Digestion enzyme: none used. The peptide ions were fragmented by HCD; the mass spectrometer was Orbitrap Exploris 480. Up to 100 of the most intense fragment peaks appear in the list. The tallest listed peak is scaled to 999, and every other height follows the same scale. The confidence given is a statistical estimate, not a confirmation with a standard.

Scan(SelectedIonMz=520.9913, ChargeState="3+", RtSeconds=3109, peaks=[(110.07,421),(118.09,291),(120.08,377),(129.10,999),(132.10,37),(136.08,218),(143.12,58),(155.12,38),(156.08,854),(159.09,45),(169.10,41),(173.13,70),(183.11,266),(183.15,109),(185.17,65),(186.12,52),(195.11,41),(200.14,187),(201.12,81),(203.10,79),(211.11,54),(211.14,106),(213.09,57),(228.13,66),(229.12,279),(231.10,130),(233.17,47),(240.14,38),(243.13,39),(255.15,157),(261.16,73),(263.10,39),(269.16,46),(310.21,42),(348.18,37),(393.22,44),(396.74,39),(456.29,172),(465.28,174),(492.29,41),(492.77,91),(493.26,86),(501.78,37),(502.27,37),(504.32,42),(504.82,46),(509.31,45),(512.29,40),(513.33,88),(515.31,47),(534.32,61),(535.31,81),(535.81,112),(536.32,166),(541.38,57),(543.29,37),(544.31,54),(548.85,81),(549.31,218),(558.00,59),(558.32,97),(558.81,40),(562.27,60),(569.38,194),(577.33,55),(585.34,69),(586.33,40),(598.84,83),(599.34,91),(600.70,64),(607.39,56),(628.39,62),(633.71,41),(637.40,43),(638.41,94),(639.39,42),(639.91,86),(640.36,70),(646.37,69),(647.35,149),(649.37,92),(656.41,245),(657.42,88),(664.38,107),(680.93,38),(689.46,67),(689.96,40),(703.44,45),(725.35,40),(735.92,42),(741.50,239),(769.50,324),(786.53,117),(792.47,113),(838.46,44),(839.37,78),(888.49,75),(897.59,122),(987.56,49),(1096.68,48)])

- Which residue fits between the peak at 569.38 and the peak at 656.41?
  Observed 87.03, residue mass 87.03, matched to serine (S).

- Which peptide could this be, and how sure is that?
  RSVLISLKQAPLVH - 99%

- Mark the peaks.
  110.07 is immonium H | 156.08 is y1 | 255.15 is y2 | 310.21 is internal PLV | 396.74 is y7^2 | 456.29 is b4 | 465.28 is y4 | 504.32 is b9-H2O^2 | 504.82 is b9-H2O^2 iso1 | 513.33 is b9^2 | 515.31 is parent-NH3^3 | 536.32 is y5 | 541.38 is a5 | 548.85 is b10^2 | 569.38 is b5 | 638.41 is b6-H2O | 639.39 is b6-NH3 | 647.35 is y6-NH3 | 656.41 is b6 | 664.38 is y6 | 703.44 is b13^2 | 741.50 is a7 | 769.50 is b7 | 792.47 is y7 | 897.59 is b8 | 1096.68 is b10

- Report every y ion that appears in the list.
  y1, y2, y4, y5, y6 and y7.

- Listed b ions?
  b4, b5, b6, b7, b8, b9, b10 and b13.